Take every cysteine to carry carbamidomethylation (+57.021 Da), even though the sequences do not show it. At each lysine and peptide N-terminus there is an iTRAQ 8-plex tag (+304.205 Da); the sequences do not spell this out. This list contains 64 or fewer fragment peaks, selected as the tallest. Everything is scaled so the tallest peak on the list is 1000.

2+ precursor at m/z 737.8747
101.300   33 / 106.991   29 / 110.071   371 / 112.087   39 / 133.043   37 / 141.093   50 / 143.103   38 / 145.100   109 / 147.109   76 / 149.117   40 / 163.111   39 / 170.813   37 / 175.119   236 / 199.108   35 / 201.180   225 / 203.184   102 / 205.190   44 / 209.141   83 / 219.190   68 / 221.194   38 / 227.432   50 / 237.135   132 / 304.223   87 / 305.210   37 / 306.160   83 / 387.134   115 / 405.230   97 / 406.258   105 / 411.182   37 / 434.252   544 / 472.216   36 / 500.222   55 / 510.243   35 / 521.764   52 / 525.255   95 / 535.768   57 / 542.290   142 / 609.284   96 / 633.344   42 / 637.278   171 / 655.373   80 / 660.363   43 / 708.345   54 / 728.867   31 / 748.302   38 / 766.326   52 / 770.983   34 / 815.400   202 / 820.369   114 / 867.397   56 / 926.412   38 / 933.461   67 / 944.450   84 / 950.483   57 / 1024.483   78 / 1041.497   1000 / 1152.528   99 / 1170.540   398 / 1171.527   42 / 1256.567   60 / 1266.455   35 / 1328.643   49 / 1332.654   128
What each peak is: y1 175.119, y2 306.160, y3 405.230, y4 542.290, y5 655.373, y6 815.400, y7 944.450, y8 1041.497, b1 434.252, b3 660.363, b4 820.369, b5 933.461, b6(2+) 535.768, y4-17 525.255, y8-17 1024.483, a1 406.258, prec-18(2+) 728.867, int. HV-28 209.141, int. HV 237.135, int. PEC 387.134, int. CIH 411.182, int. PECI 500.222, int. PECIH 637.278, imm H 110.071, imm R-17 112.087, imm C(cam) 133.043
Proposed peptides:
1. EPECIHVMR | very strong
Calculated monoisotopic mass: 1473.7375 Da; Mass error: -1.8 ppm; Bond coverage: 8 of 8; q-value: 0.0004; Order not fixed by the main ion series: none

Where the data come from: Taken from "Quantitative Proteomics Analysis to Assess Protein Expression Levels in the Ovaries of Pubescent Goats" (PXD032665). The origin of the sample is Capra hircus. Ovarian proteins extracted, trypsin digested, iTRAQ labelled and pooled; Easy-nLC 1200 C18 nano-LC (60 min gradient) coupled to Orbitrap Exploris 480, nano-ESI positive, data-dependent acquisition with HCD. Experimental condition: strain: Anhui white goat; material: ovary; itraq mix: prepubertal and pubertal ovaries. Enzymatic digestion was performed using trypsin.